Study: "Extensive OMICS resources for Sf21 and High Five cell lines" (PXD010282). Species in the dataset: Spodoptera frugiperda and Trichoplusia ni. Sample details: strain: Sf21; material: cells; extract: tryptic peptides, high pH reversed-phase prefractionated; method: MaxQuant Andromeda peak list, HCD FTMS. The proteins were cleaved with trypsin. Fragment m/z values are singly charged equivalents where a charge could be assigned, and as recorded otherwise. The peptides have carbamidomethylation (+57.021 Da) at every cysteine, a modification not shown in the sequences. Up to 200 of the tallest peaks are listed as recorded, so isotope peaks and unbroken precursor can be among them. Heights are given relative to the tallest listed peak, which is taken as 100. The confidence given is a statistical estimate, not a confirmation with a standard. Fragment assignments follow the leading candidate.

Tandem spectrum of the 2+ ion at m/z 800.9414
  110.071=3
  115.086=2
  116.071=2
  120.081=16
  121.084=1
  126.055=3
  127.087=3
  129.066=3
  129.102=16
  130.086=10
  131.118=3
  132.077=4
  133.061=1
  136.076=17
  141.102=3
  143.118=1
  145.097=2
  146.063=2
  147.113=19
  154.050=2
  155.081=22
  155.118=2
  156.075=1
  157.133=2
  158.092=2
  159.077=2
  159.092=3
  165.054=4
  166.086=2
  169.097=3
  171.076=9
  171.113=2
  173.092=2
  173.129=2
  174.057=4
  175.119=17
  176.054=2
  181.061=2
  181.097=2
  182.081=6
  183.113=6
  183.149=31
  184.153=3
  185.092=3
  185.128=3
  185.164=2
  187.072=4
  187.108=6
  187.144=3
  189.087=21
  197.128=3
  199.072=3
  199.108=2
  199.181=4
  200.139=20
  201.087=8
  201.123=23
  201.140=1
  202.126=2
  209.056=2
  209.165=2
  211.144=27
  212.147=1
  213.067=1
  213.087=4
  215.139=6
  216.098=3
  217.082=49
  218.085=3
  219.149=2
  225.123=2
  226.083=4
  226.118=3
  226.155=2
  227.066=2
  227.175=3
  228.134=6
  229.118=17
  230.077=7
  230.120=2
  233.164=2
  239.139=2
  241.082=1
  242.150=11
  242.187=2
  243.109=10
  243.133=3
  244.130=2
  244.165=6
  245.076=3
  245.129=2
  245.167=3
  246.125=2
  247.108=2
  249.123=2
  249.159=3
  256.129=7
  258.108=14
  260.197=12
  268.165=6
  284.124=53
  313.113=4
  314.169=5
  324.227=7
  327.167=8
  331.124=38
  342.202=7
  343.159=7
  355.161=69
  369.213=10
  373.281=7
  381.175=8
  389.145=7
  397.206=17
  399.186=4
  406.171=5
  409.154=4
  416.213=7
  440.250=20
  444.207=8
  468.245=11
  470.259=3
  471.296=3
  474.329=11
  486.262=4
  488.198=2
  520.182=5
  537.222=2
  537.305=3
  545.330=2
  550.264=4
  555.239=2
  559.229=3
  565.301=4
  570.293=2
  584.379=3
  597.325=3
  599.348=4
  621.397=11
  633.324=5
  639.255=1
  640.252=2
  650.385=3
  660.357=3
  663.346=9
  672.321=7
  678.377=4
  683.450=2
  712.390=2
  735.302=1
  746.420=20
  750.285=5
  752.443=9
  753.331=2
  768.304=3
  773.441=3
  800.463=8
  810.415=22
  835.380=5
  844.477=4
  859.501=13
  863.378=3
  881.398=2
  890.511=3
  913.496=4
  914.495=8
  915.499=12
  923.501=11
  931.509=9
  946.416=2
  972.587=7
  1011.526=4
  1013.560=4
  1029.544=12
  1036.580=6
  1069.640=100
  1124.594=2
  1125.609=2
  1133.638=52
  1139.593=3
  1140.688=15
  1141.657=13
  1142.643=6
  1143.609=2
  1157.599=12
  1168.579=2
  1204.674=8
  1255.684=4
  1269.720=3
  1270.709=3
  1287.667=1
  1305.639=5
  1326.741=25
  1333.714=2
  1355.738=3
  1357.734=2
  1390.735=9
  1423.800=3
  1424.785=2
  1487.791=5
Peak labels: 175.119 y1 +R, 550.264 y4 +VM[Oxidation]E, 663.346 y5 +L, 810.415 y6 +F, 923.501 y7 +I, 1036.580 y8 +L, 1133.638 y9 +P, 1204.674 y10 +A, 1333.714 y11 +E, 1390.735 y12 +G, 1487.791 y13 +P, 211.144 b2 +LP, 268.165 b3 +G, 397.206 b4 +E, 468.245 b5 +A, 565.301 b6 +P, 678.377 b7 +L, 158.092 y1-NH3, 599.348 y5-CH4SO, 746.420 y6-CH4SO, 859.501 y7-CH4SO, 972.587 y8-CH4SO, 1069.640 y9-CH4SO, 1269.720 y11-CH4SO, 1326.741 y12-CH4SO, 1423.800 y13-CH4SO, 183.149 a2, 369.213 a4, 440.250 a5, 537.305 a6, 650.385 a7, 258.108 internal GEA, 284.124 internal PGE, 324.227 internal PLI, 355.161 internal PGEA, 471.296 internal PLIF, 584.379 internal PLIFL, 683.450 internal PLIFLV, 120.081 imm. F, 121.084 imm. F M+1, 184.153 a2 M+1, 212.147 b2 M+1
Top hit: LPGEAPLIFLVM[Oxidation]ER - 0.99
Modified residues: oxidation on M12 | Formula: C74H121N17O20S | Monoisotopic mass: 1599.8695 Da | Error: -0.8 ppm | Share of listed intensity explained: 43% | Precursor neutral mass: 1599.868 Da